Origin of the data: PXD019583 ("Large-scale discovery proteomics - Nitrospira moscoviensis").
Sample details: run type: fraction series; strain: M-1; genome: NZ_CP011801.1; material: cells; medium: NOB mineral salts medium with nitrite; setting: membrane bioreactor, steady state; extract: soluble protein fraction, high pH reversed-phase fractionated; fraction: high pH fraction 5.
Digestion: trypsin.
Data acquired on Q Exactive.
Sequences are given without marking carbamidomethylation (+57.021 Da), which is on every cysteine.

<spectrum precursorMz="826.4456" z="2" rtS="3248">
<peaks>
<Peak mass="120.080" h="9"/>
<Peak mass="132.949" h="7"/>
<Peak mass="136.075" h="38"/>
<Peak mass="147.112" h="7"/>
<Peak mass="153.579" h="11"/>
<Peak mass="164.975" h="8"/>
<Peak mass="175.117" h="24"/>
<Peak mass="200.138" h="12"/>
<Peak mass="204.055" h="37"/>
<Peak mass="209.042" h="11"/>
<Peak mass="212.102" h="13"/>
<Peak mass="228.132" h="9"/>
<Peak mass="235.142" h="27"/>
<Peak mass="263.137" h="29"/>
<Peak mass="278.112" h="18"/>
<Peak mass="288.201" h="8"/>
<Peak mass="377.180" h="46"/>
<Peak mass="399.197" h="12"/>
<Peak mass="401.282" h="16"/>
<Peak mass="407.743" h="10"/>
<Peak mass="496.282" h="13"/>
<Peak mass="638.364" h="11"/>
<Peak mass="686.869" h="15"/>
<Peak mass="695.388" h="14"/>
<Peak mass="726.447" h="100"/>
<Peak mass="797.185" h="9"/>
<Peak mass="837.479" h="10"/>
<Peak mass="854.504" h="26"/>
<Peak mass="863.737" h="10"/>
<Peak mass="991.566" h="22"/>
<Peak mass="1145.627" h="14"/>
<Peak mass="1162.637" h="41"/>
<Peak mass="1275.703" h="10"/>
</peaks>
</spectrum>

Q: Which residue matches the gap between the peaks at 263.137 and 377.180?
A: The step is 114.043; asparagine (N) has residue mass 114.043 and matches it.

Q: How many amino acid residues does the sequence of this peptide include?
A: It has 14 residues.

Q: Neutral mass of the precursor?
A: The calculation (m/z − 1.00728) × 2 returns 1650.877 Da.

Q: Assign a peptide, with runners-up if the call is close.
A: VYNIGNHQPVELLR
Chance of being right: 99%
Next best: none

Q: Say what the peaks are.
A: 136.075 (imm Y), 175.117 (y1), 200.138 (internal NI-CO), 228.132 (internal NI), 235.142 (a2), 263.137 (b2), 278.112 (internal YN), 288.201 (y2), 377.180 (b3), 399.197 (internal NIGN), 401.282 (y3), 496.282 (y8++), 638.364 (y11++), 686.869 (y12-NH3++), 695.388 (y12++), 726.447 (y6), 837.479 (y7-NH3), 854.504 (y7), 991.566 (y8), 1162.637 (y10), 1275.703 (y11)

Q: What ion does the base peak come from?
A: m/z 726.447, ion y6, the last 6 residues (PVELLR), charge 1+.

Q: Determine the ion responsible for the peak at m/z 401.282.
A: It is y3 at m/z 401.282: the last 3 residues (LLR), charge 1+.

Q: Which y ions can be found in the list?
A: y1, y2, y3, y6, y7, y8, y10, y11 and y12.